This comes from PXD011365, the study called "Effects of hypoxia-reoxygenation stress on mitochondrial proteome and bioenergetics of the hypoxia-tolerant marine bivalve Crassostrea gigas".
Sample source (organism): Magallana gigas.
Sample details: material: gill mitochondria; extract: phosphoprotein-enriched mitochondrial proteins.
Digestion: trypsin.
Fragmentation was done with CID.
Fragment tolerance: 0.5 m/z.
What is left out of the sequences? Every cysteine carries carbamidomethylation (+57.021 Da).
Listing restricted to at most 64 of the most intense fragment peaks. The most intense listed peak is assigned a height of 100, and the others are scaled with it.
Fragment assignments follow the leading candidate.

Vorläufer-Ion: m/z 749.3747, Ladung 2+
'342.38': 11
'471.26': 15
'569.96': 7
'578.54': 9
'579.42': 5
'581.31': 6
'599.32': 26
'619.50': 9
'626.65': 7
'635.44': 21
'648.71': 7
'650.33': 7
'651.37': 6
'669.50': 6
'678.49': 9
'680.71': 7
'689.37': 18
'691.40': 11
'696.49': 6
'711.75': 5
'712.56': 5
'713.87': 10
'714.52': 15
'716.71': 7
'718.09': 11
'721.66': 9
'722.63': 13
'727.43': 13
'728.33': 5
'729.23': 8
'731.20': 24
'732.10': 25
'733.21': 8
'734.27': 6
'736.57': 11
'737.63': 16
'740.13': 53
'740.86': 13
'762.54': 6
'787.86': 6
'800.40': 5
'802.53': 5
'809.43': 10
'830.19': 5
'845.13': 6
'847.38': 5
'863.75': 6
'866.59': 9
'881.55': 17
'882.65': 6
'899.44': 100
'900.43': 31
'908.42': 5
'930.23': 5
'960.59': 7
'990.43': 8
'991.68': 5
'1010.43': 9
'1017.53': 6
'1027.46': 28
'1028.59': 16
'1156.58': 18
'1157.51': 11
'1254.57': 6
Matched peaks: y6 (689.37), y7 (802.53), y8 (899.44), y9 (1027.46), y10 (1156.58), y11++ (635.44), b4 (471.26), b5 (599.32), b6 (696.49), b7 (809.43), b9 (1010.43), b11 (1254.57), b5-H2O (581.31), precursor-H2O++ (740.13), y8 isotope (900.43), y9 isotope (1028.59), y10 isotope (1157.51)
Candidate sequences:
* DLLEQPISNDEPK	99%
Chemical formula: C64H104N16O25; Calculated monoisotopic mass: 1496.7359 Da; Mass error: -0.7 ppm; Share of listed intensity explained: 48%; Cleavages seen: 8 of 12; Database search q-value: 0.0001; Order taken from the database: D1-L2, S8-N9, D10-E11, P12-K13